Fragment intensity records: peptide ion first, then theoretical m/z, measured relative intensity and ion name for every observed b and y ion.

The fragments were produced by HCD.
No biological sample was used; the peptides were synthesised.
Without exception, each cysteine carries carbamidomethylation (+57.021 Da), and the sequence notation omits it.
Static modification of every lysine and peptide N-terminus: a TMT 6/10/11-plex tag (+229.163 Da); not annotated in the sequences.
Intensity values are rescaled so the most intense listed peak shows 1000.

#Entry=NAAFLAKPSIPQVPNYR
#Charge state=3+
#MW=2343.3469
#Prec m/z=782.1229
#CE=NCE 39
175.119, 208 <y(1)>
338.182, 283 <y(2)>
344.213, 264 <b(1)>
415.250, 245 <b(2)>
437.233, 19 <y(7)(2+)>
486.287, 415 <b(3)>
549.278, 358 <y(4)>
587.871, 1000 <b(7)(2+)>
633.356, 415 <b(4)>
648.346, 94 <y(5)>
679.913, 490 <b(9)(2+)>
736.456, 396 <b(10)(2+)>
746.440, 321 <b(5)>
764.446, 94 <y(11)(2+)>
799.964, 57 <y(12)(2+)>
817.477, 226 <b(6)>
849.011, 170 <b(12)(2+)>
873.458, 755 <y(7)>
898.545, 94 <b(13)(2+)>
930.041, 38 <y(14)(2+)>
965.559, 76 <y(15)(2+)>
986.542, 76 <y(8)>
1001.078, 57 <y(16)(2+)>
1073.574, 76 <y(9)>
1170.627, 849 <y(10)>
1174.735, 38 <b(7)>
1598.922, 38 <y(12)>

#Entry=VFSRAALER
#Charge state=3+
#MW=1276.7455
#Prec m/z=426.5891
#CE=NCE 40
175.119, 1000 <y(1)>
304.162, 150 <y(2)>
329.239, 550 <b(1)>
358.214, 20 <y(6)(2+)>
360.224, 190 <b(4)(2+)>
395.742, 70 <b(5)(2+)>
401.730, 50 <y(7)(2+)>
431.261, 200 <b(6)(2+)>
475.264, 110 <y(8)(2+)>
476.307, 350 <b(2)>
487.803, 50 <b(7)(2+)>
488.283, 330 <y(4)>
552.324, 70 <b(8)(2+)>
559.320, 420 <y(5)>
563.339, 150 <b(3)>
790.477, 40 <b(5)>
802.453, 10 <y(7)>
861.514, 20 <b(6)>
949.521, 20 <y(8)>

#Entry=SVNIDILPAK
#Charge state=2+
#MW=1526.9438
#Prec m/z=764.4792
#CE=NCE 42
317.202, 410 <b(1)>
376.276, 340 <y(1)>
416.271, 210 <b(2)>
447.313, 70 <y(2)>
530.314, 420 <b(3)>
544.366, 920 <y(3)>
643.398, 100 <b(4)>
657.450, 210 <y(4)>
758.425, 1000 <b(5)>
770.534, 60 <y(5)>
871.509, 270 <b(6)>
885.561, 60 <y(6)>
984.593, 140 <b(7)>
998.645, 10 <y(7)>
1112.688, 20 <y(8)>

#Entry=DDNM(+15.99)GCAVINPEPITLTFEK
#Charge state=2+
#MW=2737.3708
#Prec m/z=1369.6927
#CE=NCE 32
345.197, 210 <b(1)>
376.276, 590 <y(1)>
460.224, 620 <b(2)>
505.318, 280 <y(2)>
574.267, 130 <b(3)>
652.387, 380 <y(3)>
721.302, 110 <b(4)>
753.434, 560 <y(4)>
778.324, 90 <b(5)>
866.518, 250 <y(5)>
938.355, 150 <b(6)>
967.566, 490 <y(6)>
1009.392, 210 <b(7)>
1108.460, 630 <b(8)>
1177.703, 1000 <y(8)>
1221.544, 500 <b(9)>
1306.746, 60 <y(9)>
1335.587, 530 <b(10)>
1403.798, 810 <y(10)>
1517.841, 330 <y(11)>
1630.925, 140 <y(12)>

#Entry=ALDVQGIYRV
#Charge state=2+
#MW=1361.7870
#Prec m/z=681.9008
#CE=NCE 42
274.187, 60 <y(2)>
301.207, 380 <b(1)>
414.291, 170 <b(2)>
437.251, 60 <y(3)>
529.318, 1000 <b(3)>
550.335, 30 <y(4)>
607.356, 70 <y(5)>
623.361, 70 <b(9)(2+)>
628.387, 310 <b(4)>
735.415, 410 <y(6)>
756.445, 210 <b(5)>
813.467, 610 <b(6)>
834.483, 530 <y(7)>
926.551, 150 <b(7)>
949.510, 90 <y(8)>
1062.594, 80 <y(9)>

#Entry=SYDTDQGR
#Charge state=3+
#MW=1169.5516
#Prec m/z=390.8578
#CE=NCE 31
175.119, 220 <y(1)>
232.140, 260 <y(2)>
360.199, 1000 <y(3)>
475.226, 770 <y(4)>
480.266, 890 <b(2)>
576.274, 400 <y(5)>
595.292, 390 <b(3)>
691.301, 410 <y(6)>

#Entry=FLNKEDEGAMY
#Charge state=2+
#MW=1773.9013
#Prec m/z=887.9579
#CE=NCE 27
182.081, 10 <y(1)>
313.122, 30 <y(2)>
377.239, 90 <b(1)>
490.323, 60 <b(2)>
545.837, 110 <b(5)(2+)>
603.350, 770 <b(6)(2+)>
604.366, 40 <b(3)>
667.871, 340 <b(7)(2+)>
696.382, 200 <b(8)(2+)>
731.901, 950 <b(9)(2+)>
797.421, 1000 <b(10)(2+)>
961.624, 10 <b(4)>
1090.666, 20 <b(5)>
1171.550, 40 <y(8)>
1205.693, 40 <b(6)>
1285.593, 90 <y(9)>
1334.736, 10 <b(7)>
1391.757, 20 <b(8)>
1398.677, 90 <y(10)>
1462.794, 30 <b(9)>

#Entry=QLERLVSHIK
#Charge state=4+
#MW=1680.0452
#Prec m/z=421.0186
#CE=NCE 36
245.184, 20 <y(2)(2+)>
313.713, 40 <y(3)(2+)>
357.229, 50 <y(4)(2+)>
358.229, 110 <b(1)>
376.276, 1000 <y(1)>
378.732, 160 <b(4)(2+)>
398.238, 10 <b(8)(3+)>
406.763, 20 <y(5)(2+)>
435.274, 80 <b(5)(2+)>
463.305, 20 <y(6)(2+)>
471.313, 110 <b(2)>
484.808, 140 <b(6)(2+)>
489.360, 410 <y(2)>
528.324, 520 <b(7)(2+)>
596.854, 220 <b(8)(2+)>
600.355, 50 <b(3)>
626.419, 10 <y(3)>
662.419, 30 <y(9)(2+)>
713.451, 20 <y(4)>
968.609, 20 <b(6)>
1055.641, 50 <b(7)>

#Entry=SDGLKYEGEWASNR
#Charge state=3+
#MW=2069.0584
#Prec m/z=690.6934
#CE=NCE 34
175.119, 667 <y(1)>
317.202, 167 <b(1)>
432.229, 1000 <b(2)>
480.300, 333 <b(5)(2+)>
561.832, 167 <b(6)(2+)>
626.353, 500 <b(7)(2+)>
633.310, 333 <y(5)>
719.385, 667 <b(9)(2+)>
819.374, 333 <y(7)>
819.925, 333 <y(12)(2+)>
948.481, 333 <b(13)(2+)>

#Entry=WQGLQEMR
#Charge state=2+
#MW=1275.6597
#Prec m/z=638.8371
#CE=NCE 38
175.119, 780 <y(1)>
306.159, 1000 <y(2)>
416.250, 290 <b(1)>
435.202, 60 <y(3)>
544.308, 270 <b(2)>
601.330, 380 <b(3)>
714.414, 390 <b(4)>
733.366, 200 <y(6)>
842.472, 390 <b(5)>
861.425, 230 <y(7)>
971.515, 330 <b(6)>
1102.555, 140 <b(7)>

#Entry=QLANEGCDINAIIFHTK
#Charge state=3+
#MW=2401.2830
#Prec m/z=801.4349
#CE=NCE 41
120.081, 50 <Imm-F>
307.695, 150 <y(3)(2+)>
358.229, 500 <b(1)>
376.276, 550 <y(1)>
381.229, 40 <y(4)(2+)>
437.771, 10 <y(5)(2+)>
471.313, 500 <b(2)>
477.323, 1000 <y(2)>
542.350, 560 <b(3)>
614.382, 460 <y(3)>
656.393, 470 <b(4)>
761.451, 330 <y(4)>
785.435, 370 <b(5)>
842.457, 240 <b(6)>
874.535, 170 <y(5)>
987.619, 40 <y(6)>
1002.488, 90 <b(7)>
1058.656, 20 <y(7)>
1117.515, 550 <b(8)>
1172.699, 20 <y(8)>
1230.599, 50 <b(9)>
1344.641, 60 <b(10)>
1415.679, 40 <b(11)>

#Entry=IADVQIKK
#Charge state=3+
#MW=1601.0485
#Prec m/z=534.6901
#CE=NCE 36
343.254, 262 <b(1)>
367.270, 71 <y(2)(2+)>
376.276, 405 <y(1)>
414.291, 95 <b(2)>
423.812, 95 <y(3)(2+)>
487.842, 119 <y(4)(2+)>
529.318, 738 <b(3)>
537.376, 1000 <y(5)(2+)>
594.889, 167 <y(6)(2+)>
613.897, 119 <b(7)(2+)>
628.387, 119 <b(4)>
630.408, 595 <y(7)(2+)>
733.534, 95 <y(2)>
756.445, 167 <b(5)>
846.618, 71 <y(3)>
869.529, 71 <b(6)>
974.676, 71 <y(4)>